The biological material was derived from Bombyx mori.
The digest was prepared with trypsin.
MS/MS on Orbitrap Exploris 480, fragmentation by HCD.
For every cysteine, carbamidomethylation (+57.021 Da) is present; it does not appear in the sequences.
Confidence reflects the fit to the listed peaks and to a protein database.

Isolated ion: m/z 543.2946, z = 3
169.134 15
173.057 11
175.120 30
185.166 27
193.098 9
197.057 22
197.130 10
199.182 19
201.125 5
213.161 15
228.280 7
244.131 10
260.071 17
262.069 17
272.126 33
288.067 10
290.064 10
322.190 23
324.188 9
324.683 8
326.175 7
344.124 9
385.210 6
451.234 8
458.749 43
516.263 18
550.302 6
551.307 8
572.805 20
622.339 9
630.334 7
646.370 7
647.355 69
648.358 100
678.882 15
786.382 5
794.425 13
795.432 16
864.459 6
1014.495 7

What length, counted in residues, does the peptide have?
Its length is 14 residues.

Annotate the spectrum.
175.12	y1
458.75	y7++
516.26	y8++
572.81	y9++
622.34	y10++
678.88	y11++
173.06	b2
272.13	b3
385.21	b4
786.38	y6-NH3
1014.50	y8-NH3
244.13	a3

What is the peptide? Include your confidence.
DGVLVIN[Deamidated]IEDDRIR, very high, 98%

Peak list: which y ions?
y1, y7, y8, y9, y10 and y11.